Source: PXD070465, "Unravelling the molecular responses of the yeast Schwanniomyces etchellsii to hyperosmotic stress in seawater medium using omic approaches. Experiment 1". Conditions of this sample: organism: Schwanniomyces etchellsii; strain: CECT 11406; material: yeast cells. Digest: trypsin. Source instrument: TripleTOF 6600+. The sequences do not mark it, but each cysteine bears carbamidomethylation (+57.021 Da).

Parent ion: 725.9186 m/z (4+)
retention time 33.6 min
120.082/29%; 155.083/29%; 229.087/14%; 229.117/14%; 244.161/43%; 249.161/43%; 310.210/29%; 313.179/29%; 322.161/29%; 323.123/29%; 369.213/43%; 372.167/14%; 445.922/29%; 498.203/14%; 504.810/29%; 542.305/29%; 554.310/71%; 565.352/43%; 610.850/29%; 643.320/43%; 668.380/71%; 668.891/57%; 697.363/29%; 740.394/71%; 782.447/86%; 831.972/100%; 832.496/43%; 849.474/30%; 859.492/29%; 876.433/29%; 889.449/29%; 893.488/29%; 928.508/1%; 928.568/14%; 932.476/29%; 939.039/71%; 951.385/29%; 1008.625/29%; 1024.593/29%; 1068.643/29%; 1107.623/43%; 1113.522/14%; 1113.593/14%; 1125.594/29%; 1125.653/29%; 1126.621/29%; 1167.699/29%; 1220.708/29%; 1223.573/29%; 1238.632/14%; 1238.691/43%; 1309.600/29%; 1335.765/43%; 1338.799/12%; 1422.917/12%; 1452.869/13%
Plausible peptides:
1. IYSPHVLTLTLVDLPGLTKVPVGDQPK [0.90]
Modifications: none; Molecular formula: C135H222N32O38; Calculated monoisotopic mass: 2899.6423 Da; Precursor error: +1.0 ppm; Bond coverage: 9 of 26; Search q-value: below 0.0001; Measured neutral mass: 2899.645 Da; Order not fixed by the main ion series: I1-P4, H5-V6, L7-L9, T10-L11, D13-L14, G16-V20, P21-Q25, P26-K27
Annotated peaks: 244.161 = y2, 740.394 = y7, 1335.765 = y13, 668.380 = y13(2+), 445.922 = y13(3+), 782.447 = y15(2+), 939.039 = y18(2+), 1220.708 = y23(2+), 697.363 = b6, 1024.593 = b9, 1238.691 = b11, 831.972 = b15(2+), 893.488 = b8-H2O, 1107.623 = b10-H2O, 554.310 = b10-H2O(2+), 610.850 = b11-H2O(2+), 249.161 = a2, 229.117 = internal DL, 369.213 = internal PGLT